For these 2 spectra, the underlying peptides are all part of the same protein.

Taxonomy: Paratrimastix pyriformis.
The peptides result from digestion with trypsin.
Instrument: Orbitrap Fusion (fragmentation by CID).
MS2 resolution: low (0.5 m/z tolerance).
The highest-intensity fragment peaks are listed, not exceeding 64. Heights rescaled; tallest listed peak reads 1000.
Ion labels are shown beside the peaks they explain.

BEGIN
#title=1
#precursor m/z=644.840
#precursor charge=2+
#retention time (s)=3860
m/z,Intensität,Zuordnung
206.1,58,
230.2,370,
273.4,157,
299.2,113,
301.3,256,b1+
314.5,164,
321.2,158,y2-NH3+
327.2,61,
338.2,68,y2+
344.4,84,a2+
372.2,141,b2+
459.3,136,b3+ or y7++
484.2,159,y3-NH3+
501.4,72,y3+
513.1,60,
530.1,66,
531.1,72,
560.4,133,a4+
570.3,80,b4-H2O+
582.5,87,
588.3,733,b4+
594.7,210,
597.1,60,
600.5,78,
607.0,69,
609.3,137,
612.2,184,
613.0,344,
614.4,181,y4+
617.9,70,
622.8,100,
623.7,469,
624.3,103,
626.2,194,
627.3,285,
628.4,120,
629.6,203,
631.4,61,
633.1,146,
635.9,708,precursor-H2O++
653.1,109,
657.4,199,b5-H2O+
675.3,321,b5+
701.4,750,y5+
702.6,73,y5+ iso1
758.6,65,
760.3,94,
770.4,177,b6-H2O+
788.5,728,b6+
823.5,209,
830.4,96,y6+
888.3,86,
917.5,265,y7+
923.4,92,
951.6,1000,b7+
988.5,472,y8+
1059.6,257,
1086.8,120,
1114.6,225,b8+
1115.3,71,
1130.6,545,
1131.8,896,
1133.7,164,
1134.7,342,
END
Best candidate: [+229.1629]-AASESLYYR - 99%

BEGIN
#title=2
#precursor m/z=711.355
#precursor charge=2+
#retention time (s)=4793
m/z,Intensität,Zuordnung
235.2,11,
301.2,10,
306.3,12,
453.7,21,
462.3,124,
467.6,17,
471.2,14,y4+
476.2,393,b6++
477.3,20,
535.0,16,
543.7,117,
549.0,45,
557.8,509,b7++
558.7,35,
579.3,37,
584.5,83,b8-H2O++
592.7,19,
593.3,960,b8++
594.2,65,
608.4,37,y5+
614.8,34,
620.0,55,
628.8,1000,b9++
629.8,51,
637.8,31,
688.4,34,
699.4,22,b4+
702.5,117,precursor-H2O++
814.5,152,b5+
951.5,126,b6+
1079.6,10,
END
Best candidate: [+229.1629]-INNQDHYAAF - 99%

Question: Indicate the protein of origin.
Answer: Membrane-associated protein (PAPYR_1043, A0ABQ8UVC9).